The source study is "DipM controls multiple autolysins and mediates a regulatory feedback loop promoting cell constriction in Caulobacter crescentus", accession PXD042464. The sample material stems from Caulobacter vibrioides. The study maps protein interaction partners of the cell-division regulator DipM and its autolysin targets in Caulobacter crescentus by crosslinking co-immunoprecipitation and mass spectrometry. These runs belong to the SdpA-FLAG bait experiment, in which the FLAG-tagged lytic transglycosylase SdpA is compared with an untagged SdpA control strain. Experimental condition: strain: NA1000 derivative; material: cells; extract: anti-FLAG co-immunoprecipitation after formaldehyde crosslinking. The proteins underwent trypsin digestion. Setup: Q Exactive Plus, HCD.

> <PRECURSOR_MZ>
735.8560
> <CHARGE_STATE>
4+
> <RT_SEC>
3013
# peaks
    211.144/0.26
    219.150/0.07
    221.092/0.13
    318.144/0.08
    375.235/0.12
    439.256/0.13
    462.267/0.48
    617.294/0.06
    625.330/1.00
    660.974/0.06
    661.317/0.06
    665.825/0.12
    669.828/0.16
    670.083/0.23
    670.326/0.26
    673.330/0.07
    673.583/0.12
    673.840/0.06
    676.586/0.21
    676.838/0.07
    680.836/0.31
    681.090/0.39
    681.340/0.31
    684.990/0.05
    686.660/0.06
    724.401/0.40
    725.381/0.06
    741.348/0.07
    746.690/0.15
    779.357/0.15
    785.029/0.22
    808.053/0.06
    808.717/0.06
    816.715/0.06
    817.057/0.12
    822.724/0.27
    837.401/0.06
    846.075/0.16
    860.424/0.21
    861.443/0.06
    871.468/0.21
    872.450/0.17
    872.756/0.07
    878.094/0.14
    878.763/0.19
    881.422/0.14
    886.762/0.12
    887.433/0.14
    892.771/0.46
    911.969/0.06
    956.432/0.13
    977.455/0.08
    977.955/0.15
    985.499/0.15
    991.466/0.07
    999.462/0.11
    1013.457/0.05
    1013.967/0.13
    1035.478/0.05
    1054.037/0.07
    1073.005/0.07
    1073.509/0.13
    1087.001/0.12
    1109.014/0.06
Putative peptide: GYPLLDHHFTPRPGAAETAFVYSISR and a calcium ion in place of two protons (+37.947 Da), position not fixed by the fragments (about even)
Measured neutral mass: 2939.395 Da
Ion assignments: 625.330 y5, 462.267 y4, 724.401 y6, 681.090 y24(4+) M+1, 681.340 y24(4+) M+2, 680.836 y24(4+), 871.468 y7, 985.499 y18(2+), 221.092 b2, 375.235 y3, 318.144 b3, 1054.037 y19(2+), 1109.014 b20(2+), 837.401 y22(3+), 911.969 y17(2+), 861.443 y16(2+), 1035.478 b19(2+)